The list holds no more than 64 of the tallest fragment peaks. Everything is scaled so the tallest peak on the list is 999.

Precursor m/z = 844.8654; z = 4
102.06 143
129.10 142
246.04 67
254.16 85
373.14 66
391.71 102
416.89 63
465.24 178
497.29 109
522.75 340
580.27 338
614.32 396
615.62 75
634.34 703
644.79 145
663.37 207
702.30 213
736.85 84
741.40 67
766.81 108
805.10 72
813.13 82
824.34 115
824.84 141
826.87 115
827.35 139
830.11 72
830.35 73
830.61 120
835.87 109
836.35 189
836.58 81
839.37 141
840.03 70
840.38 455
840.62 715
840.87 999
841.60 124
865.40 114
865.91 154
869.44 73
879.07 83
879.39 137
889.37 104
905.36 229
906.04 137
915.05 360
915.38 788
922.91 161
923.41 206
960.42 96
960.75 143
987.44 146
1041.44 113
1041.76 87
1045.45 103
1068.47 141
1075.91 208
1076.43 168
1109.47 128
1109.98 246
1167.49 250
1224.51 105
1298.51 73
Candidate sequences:
#1 RPSHGKHEDDEDEDEEEDQPRPDHPPQR - good, 90%
Modifications: none
Formula: C136H202N46O56
Theoretical neutral mass: 3375.4373 Da
Error: -1.4 ppm
Cleavages seen: 12 of 27
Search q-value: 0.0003
Peak assignments:
  102.06 immonium E
  254.16 b2
  373.14 int(EDQ)
  391.71 b7-H2O^2+
  465.24 b8^2+
  497.29 y4
  522.75 b9^2+
  580.27 b10^2+
  614.32 y10^2+
  615.62 y15^3+
  634.34 y5
  644.79 b11^2+
  663.37 b6
  702.30 b12^2+
  766.81 b13^2+
  824.34 b14^2+
  824.84 b14^2+ M+1
  840.38 p-H2O^4+
  840.62 p-NH3^4+
  840.87 p-NH3^4+ M+1
  865.40 y14^2+
  905.36 y22^3+
  915.05 b23^3+
  922.91 y15^2+
  923.41 y15^2+ M+1
  960.75 b24^3+
  987.44 y16^2+
  1041.76 y26^3+
  1109.47 y18^2+
  1224.51 y20^2+

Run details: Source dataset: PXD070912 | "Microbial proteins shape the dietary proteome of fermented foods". Sample details: material: tempeh; extract: SDS lysate, S-Trap tryptic peptides. Protein cleavage by trypsin. The fragmentation method was HCD, and the measurements were made on Orbitrap Exploris 480.